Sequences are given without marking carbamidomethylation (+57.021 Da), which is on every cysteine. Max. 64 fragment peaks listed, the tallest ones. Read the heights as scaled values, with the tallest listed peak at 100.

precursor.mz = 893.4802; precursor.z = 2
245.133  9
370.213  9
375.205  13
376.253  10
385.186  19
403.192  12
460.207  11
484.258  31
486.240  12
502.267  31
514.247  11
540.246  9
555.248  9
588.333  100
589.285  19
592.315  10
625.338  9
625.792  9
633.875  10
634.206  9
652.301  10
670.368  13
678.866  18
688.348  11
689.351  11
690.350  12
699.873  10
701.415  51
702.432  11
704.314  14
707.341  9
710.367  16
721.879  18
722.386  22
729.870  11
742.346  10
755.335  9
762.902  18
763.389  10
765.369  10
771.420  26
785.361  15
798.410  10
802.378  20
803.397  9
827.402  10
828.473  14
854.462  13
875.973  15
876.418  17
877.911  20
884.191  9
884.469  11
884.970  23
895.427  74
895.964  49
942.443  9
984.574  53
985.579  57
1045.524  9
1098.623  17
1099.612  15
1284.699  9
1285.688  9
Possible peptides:
1) MLVSAWNPSVLPDTKK: weak, 50%
2) MIVSAWNPSVLPDTKK: weak, 50%
The sequence fits with Ile and with Leu.
Measured neutral mass: 1784.946 Da
Fragment matches, assuming the first:
- y3, 376.253
- y5, 588.333
- y6, 701.415
- y9, 984.574
- y10, 1098.623
- y11, 1284.699
- y13++, 721.879
- y14++, 771.420
- b2, 245.133
- b5, 502.267
- b6, 688.348
- b7, 802.378
- y14-NH3++, 762.902
- b5-H2O, 484.258
- b7-NH3, 785.361
- p-H2O++, 884.469
- p-NH3++, 884.970
- y13++ 13C, 722.386
- y9 13C, 985.579

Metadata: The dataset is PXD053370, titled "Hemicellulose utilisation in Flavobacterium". Biological source: Flavobacterium sp. F52. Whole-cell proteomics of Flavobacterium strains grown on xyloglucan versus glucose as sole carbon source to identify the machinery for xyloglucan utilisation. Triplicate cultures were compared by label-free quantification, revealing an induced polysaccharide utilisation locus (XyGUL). Sample conditions: strain: DSM2064 (UW101); material: whole cells; medium: minimal A medium with xyloglucan. The protein sample was treated with trypsin for digestion. Instrument of acquisition: Orbitrap Fusion.